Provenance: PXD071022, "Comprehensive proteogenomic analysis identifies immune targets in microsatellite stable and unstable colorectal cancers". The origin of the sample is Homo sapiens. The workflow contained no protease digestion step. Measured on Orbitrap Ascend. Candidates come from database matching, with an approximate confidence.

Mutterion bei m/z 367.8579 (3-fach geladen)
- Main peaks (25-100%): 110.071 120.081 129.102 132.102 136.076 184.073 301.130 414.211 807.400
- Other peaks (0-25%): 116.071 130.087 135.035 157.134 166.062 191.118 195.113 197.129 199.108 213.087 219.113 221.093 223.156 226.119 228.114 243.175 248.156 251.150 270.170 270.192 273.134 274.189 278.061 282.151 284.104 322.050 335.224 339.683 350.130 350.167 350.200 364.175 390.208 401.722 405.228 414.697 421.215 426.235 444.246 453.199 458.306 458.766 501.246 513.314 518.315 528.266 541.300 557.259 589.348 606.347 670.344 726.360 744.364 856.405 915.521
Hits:
* YHLSKDPEI: 0.99
Formula: C50H76N12O16; Calculated mass: 1100.5502 Da; Intensity explained: 33%; Bond coverage: 6 of 8; Species: Homo sapiens; Neutral mass: 1100.552 Da; Order not fixed by the main ion series: Y1-H2, K5-D6
Fragment matches:
132.102  y1
301.130  b2
414.211  b3
501.246  b4
744.364  b6
421.215  b7^2+
670.344  y6-18
726.360  b6-18
364.175  b6-17^2+
273.134  a2
444.246  internal LSKD
110.071  immonium H
136.076  immonium Y